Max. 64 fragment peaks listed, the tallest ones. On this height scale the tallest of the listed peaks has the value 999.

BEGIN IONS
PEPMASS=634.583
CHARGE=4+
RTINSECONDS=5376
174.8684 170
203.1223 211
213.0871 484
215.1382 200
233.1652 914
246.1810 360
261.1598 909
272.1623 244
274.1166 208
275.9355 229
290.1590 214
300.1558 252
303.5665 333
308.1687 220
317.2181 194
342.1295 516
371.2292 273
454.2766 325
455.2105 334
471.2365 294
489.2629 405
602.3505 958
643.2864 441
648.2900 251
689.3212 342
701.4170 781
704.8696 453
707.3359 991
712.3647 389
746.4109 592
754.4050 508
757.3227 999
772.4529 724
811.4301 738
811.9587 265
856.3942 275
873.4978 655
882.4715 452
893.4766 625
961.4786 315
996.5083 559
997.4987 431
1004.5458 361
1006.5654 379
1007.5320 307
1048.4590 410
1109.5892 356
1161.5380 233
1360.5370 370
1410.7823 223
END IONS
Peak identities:
* 246.18 = y(2)
* 272.16 = internal LSA
* 300.16 = internal TTP
* 342.13 = internal PDE
* 371.23 = internal LSAV
* 455.21 = internal PDEL
* 489.26 = y(4)
* 602.35 = y(5)
* 689.32 = b(7)-H2O
* 701.42 = y(6)
* 707.34 = b(7)
* 772.45 = y(7)
* 873.50 = y(8)
* 1004.55 = y(9)
* 1007.53 = y(19)-NH3(2+)
* 1048.46 = b(10)
* 1161.54 = b(11)
Best candidate: GGFKDTTPDELLSAVMTAVLQDVK (prob. 90%)
Modified residues: none | Formula: C111H183N27O38S | Share of listed intensity explained: 38% | Bonds covered: 10 of 23 | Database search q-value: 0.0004 | From protein: Acetyl-CoA acyltransferase 1 (ACAA1, Q3ZC41) | Location: 54-77 | Organism: Bos taurus | Precursor neutral mass: 2534.303 Da | Order not fixed by the main ion series: G1-T7, P8-E10, L12-V15, Q21-D22, V23-K24

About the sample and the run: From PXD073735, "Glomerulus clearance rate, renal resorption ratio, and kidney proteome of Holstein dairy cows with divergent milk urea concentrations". Derived from Bos taurus. Sample conditions: strain: German Holstein; material: kidney cortex and medulla; medium: total mixed ration, 15% crude protein. The sample was digested using trypsin. MS/MS acquired on Q Exactive HF.